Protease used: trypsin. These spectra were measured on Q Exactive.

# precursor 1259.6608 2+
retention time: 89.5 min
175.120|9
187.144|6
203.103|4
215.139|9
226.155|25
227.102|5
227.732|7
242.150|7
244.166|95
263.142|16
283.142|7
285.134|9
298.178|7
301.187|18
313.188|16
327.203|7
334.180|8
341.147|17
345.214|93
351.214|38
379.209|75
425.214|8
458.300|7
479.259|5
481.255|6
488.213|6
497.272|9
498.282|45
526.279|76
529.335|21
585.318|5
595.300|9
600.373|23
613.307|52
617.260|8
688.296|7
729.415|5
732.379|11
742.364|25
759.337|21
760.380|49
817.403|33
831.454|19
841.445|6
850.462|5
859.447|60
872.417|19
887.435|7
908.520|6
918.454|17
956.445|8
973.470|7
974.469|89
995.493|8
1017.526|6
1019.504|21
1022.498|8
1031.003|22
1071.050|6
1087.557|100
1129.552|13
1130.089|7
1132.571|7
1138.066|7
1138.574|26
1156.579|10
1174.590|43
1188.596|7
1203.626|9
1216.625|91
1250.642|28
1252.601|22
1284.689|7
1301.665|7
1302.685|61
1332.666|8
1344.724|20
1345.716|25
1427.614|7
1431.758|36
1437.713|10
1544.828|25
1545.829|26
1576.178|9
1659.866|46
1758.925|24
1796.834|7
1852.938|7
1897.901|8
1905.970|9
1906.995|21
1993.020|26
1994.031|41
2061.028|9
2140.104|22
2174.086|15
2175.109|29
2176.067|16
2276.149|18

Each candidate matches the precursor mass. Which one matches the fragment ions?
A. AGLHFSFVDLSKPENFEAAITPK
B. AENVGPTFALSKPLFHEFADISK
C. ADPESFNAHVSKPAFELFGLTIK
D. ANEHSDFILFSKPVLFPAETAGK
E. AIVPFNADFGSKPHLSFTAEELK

Option A: AGLHFSFVDLSKPENFEAAITPK.

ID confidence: 0.90
Fragment ions:
- internal-IT-CO, 187.144
- internal-IT, 215.139
- y2-H2O, 226.155
- internal-PE, 227.102
- b3, 242.150
- y2, 244.166
- internal-HF, 285.134
- internal-SKP, 313.188
- y3-H2O, 327.203
- internal-PEN, 341.147
- y3, 345.214
- a4, 351.214
- b4, 379.209
- y4, 458.300
- internal-PENF, 488.213
- a5, 498.282
- b5, 526.279
- y5, 529.335
- a6, 585.318
- b6-H2O, 595.300
- y6, 600.373
- b6, 613.307
- internal-PENFE, 617.260
- internal-PENFEA, 688.296
- y7, 729.415
- a7, 732.379
- b7-H2O, 742.364
- b7, 760.380
- a8, 831.454
- b8-H2O, 841.445
- b8, 859.447
- b9, 974.469
- b18 2+, 995.493
- b19-NH3 2+, 1022.498
- b19 2+, 1031.003
- b10, 1087.557
- b21-NH3 2+, 1129.552
- y20-H2O 2+, 1130.089
- b21 2+, 1138.066
- b11-H2O, 1156.579
- b11, 1174.590
- y11, 1216.625
- parent-H2O 2+, 1250.642
- b12-H2O, 1284.689
- b12, 1302.685
- y12, 1344.724
- y12 iso1, 1345.716
- y13, 1431.758
- y14, 1544.828
- y14 iso1, 1545.829
- y15, 1659.866
- y16, 1758.925
- y17, 1905.970
- y18, 1993.020
- y18 iso1, 1994.031
- b19, 2061.028
- y19, 2140.104
- b20, 2174.086